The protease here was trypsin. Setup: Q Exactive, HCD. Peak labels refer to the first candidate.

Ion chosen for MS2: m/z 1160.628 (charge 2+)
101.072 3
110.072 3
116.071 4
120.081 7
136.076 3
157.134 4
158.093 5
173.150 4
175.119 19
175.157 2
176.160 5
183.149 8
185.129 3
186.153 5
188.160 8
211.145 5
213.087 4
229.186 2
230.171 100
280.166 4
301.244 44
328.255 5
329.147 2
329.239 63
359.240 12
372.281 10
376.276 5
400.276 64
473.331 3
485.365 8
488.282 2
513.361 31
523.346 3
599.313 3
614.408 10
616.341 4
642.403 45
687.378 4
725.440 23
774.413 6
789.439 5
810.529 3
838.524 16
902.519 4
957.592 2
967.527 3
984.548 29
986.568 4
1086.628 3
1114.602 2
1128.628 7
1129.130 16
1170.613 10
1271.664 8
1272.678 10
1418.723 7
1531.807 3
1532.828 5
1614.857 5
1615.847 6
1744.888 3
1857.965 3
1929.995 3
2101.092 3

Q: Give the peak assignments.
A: 230.171 [intact tag] | 400.276 [b_2] | 329.239 [b_1] | 642.403 [b_4] | 301.244 [a_1] | 513.361 [b_3] | 984.548 [y_9] | 725.440 [b_5-CH4SO] | 175.119 [y_1] | 1129.130 [precursor-CH4SO²⁺ M+1] | 838.524 [b_6-CH4SO] | 359.240 [y_3] | 614.408 [a_4] | 1170.613 [y_11] | 1272.678 [y_12 M+1] | 372.281 [a_2] | 183.149 [internal PI-CO] | 485.365 [a_3] | 1271.664 [y_12] | 1128.628 [precursor-CH4SO²⁺] | 1418.723 [y_13] | 120.081 [Imm-F] | 774.413 [y_7] | 1615.847 [y_15-CH4SO M+1] | 789.439 [b_5] | 1614.857 [y_15-CH4SO] | 158.093 [y_1-NH3] | 211.145 [internal PI] | 902.519 [b_6] | 687.378 [y_6] | 157.134 [internal AL-CO] | 616.341 [y_5] | 1531.807 [y_14] | 101.072 [Imm-Q] | 967.527 [y_9-NH3] | 185.129 [internal AL] | 599.313 [y_5-NH3] | 488.282 [y_4] | 329.147 [internal AQE]

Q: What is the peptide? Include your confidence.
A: (tmt)-VALEM(ox)LFTGEPISAQEALR
Match probability: 99%